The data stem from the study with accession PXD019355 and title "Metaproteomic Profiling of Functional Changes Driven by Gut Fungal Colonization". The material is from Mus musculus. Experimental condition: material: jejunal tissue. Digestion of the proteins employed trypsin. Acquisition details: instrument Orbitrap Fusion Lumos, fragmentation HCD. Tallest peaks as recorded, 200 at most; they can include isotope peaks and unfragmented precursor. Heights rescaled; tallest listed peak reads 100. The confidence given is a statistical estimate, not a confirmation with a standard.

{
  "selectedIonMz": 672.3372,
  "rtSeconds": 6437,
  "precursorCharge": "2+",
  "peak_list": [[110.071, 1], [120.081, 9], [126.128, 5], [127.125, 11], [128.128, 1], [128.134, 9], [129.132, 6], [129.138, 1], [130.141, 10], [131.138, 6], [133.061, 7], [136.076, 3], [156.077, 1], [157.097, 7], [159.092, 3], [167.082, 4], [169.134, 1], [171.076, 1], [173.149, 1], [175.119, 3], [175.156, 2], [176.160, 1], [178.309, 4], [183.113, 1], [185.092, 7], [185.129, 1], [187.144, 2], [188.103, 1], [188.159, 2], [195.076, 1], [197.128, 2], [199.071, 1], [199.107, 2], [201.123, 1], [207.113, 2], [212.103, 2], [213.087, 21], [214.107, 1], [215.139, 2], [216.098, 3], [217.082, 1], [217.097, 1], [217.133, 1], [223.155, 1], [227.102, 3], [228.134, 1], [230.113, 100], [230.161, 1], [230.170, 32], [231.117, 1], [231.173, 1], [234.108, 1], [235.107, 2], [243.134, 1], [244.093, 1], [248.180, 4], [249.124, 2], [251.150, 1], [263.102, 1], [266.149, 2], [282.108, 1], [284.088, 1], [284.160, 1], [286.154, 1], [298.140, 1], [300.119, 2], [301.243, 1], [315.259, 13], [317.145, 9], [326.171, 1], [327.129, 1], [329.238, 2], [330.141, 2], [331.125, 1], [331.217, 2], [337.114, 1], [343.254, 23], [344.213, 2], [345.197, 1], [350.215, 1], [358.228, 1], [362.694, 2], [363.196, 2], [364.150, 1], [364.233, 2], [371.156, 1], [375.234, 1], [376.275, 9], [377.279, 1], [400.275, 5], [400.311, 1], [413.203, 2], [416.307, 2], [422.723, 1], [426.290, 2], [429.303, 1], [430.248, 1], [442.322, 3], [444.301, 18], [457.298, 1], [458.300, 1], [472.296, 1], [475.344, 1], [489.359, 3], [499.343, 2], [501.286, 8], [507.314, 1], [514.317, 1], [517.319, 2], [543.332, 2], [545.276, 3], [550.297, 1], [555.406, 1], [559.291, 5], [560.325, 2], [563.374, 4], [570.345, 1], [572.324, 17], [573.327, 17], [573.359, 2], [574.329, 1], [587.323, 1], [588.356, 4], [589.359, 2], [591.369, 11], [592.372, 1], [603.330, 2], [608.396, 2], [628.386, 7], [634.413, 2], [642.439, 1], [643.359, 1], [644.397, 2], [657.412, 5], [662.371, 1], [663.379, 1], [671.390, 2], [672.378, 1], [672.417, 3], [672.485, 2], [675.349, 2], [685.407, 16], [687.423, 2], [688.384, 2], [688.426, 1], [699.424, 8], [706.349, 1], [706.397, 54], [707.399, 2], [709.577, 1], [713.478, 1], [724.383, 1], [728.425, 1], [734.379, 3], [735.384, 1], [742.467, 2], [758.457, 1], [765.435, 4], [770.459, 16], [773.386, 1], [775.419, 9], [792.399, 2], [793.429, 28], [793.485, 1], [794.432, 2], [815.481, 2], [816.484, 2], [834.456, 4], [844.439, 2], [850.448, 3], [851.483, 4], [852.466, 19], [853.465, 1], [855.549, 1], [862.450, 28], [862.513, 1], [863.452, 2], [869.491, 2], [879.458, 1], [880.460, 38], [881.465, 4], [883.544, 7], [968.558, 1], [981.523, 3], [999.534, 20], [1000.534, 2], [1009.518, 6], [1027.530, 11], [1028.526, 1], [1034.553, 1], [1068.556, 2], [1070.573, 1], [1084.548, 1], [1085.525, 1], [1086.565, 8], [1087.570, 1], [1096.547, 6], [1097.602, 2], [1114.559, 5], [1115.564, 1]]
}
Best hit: (tmt)-LTFDSSFSPN
Reliability: high, 99%
Other candidates: none close
PTMs: a TMT 6/10/11-plex tag on the N-terminus | Formula: C58[13C]4H91N12[15N]O20 | Theoretical neutral mass: 1342.6608 Da | Share of listed intensity explained: 64% | Backbone bonds with an ion: 9 of 9 | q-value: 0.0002
Annotated peaks:
120.081	imm F
126.128	reporter
127.125	reporter
128.128	reporter
128.134	reporter
129.132	reporter
129.138	reporter
130.141	reporter
131.138	reporter
133.061	y_1
157.097	internal SP-CO
167.082	internal SP-H2O
185.092	internal SP
207.113	internal SF-CO
212.103	y_2-H2O
213.087	y_2-NH3
217.097	internal SF-H2O
230.113	y_2
230.170	intact tag
231.117	y_2+i
231.173	intact tag+i
235.107	internal SF
249.124	internal TF
263.102	internal FD
300.119	y_3-NH3
315.259	a_1
317.145	y_3
343.254	b_1
364.150	internal TFD
416.307	a_2
426.290	b_2-H2O
444.301	b_2
563.374	a_3
573.359	b_3-H2O
591.369	b_3
592.372	b_3+i
688.384	b_4-H2O
706.397	b_4
707.399	b_4+i
765.435	a_5
775.419	b_5-H2O
793.429	b_5
794.432	b_5+i
852.466	a_6
853.465	a_6+i
862.450	b_6-H2O
863.452	b_6-H2O+i
880.460	b_6
881.465	b_6+i
999.534	a_7
1000.534	a_7+i
1009.518	b_7-H2O
1027.530	b_7
1028.526	b_7+i
1086.565	a_8
1087.570	a_8+i
1096.547	b_8-H2O
1114.559	b_8
1115.564	b_8+i